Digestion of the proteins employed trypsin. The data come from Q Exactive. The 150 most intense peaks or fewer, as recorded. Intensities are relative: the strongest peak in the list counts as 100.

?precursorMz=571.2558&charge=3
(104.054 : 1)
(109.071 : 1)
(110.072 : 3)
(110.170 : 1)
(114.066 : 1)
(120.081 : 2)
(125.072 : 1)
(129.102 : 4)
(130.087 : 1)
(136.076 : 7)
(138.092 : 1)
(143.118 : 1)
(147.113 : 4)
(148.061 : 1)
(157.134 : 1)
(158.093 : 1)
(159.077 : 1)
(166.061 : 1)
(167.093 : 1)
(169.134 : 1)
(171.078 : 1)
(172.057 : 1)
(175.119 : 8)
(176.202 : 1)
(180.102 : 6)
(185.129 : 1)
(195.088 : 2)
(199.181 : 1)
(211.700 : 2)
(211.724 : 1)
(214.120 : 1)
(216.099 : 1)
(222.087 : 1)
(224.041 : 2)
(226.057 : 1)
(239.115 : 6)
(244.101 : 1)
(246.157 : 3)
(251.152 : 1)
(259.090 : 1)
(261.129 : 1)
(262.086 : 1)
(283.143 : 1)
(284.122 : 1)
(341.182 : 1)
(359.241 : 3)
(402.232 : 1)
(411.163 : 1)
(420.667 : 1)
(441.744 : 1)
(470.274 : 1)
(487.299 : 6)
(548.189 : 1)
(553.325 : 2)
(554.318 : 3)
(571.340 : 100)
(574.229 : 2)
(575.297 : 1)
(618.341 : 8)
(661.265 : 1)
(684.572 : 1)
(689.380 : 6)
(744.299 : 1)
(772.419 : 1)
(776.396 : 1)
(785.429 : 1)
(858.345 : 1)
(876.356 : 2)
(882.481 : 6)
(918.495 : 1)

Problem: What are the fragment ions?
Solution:
y5	618.341
y1	175.119
Imm-Y	136.076
y6	689.380
b2	239.115
y4	487.299
Imm-H	110.072
y2	246.157
y3	359.241
b8	876.356
internal-HG	195.088
b5	574.229
y4-17	470.274
internal-HG-28	167.093
Imm-M	104.054
b7-18	744.299
b4	411.163
y1-17	158.093
y7-64	772.419
b8-18	858.345
internal-TN	216.099
internal-NM[Oxidation]	262.086
internal-LA	185.129
b6	661.265
internal-LA-28	157.134

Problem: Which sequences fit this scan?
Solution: THGDYSTNM[Oxidation]AMQLAR 99%

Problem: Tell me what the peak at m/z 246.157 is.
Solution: The peak at m/z 246.157 is the ion y2, which here means the last 2 residues (AR), charge 1+.

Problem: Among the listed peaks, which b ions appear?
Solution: b2, b4, b5, b6 and b8.

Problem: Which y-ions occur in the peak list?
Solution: y1, y2, y3, y4, y5 and y6.

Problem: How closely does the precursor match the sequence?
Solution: By calculation the m/z is 571.2557, which means an error of +0.1 ppm.